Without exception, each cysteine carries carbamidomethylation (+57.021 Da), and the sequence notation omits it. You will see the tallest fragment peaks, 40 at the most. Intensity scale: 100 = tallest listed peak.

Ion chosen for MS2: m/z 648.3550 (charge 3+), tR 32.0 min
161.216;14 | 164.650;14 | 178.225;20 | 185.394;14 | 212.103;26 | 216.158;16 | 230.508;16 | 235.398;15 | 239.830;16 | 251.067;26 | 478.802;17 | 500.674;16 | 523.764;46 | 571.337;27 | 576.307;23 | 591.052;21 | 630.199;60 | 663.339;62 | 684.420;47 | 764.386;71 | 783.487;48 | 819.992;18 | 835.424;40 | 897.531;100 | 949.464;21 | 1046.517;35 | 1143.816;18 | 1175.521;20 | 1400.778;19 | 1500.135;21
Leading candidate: MRAVLIVNPNATSTTAAGR (confidence 99%)
Elemental formula: C81H143N27O26S; Theoretical neutral mass: 1942.0418 Da; Error: +0.7 ppm; Share of listed intensity explained: 60%; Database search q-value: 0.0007; Protein's organism: Mycolicibacterium smegmatis
Assigned peaks:
ion	m/z
internal NP	212.103
y11^2	523.764
b5	571.337
y6	576.307
y7	663.339
b6	684.420
y8	764.386
b7	783.487
y9	835.424
b8	897.531
y10	949.464
y11	1046.517

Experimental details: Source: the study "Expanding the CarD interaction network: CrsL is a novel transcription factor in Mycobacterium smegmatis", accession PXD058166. Sample species: Mycolicibacterium smegmatis. Anti-FLAG M2 resin immunoprecipitation from lysates, elution with 3x FLAG peptide, tryptic digestion; nanoLC on Acclaim PepMap100 50 cm column coupled to Orbitrap Fusion Lumos, label-free. Digestion enzyme: trypsin. Recorded with HCD fragmentation (instrument: Orbitrap Fusion Lumos).